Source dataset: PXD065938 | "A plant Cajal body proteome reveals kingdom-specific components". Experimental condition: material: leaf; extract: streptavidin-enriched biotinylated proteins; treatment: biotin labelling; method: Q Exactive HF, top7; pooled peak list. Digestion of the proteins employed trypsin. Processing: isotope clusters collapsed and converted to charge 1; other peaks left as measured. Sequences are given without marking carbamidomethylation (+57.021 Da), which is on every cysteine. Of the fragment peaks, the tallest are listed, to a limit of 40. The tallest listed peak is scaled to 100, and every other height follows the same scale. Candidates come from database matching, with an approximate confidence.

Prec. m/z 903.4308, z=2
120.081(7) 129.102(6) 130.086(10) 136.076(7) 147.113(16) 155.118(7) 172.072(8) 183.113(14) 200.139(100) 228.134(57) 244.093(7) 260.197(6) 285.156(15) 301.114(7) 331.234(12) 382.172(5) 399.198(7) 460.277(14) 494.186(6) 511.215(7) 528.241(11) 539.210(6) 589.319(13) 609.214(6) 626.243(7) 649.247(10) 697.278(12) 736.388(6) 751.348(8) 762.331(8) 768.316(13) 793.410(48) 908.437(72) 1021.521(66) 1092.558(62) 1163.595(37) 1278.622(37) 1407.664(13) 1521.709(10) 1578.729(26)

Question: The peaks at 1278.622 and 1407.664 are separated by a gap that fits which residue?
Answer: Delta = 129.042; match: glutamate (E) (residue mass 129.043).

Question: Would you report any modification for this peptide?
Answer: No, nothing to report.

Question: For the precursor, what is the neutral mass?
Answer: M = (m/z − 1.00728) × 2 = 1804.847 Da.

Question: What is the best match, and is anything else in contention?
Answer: NLGNEDAAIDGFEEAIK
Match confidence: 0.99

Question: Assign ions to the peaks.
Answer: imm(F) at 120.08, y1-H2O at 129.10, y1-NH3 at 130.09, y1 at 147.11, GN internal at 172.07, a2 at 200.14, b2 at 228.13, NE internal at 244.09, y2 at 260.20, b3 at 285.16, GNE internal at 301.11, y3 at 331.23, b4-NH3 at 382.17, b4 at 399.20, y4 at 460.28, b5-NH3 at 511.22, b5 at 528.24, y5 at 589.32, b6-NH3 at 626.24, b7-NH3 at 697.28, y6 at 736.39, b8-NH3 at 768.32, y7 at 793.41, y8 at 908.44, y9 at 1021.52, y10 at 1092.56, y11 at 1163.60, y12 at 1278.62, y13 at 1407.66, y14 at 1521.71, y15 at 1578.73

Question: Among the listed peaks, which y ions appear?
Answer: y1, y2, y3, y4, y5, y6, y7, y8, y9, y10, y11, y12, y13, y14 and y15.

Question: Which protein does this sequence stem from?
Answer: Uncharacterized protein LOC104216841 isoform X1 (LOC104216841, A0A1U7VTN0, Nicotiana sylvestris), residues 355 to 371 (other genes whose proteins hold it: 1).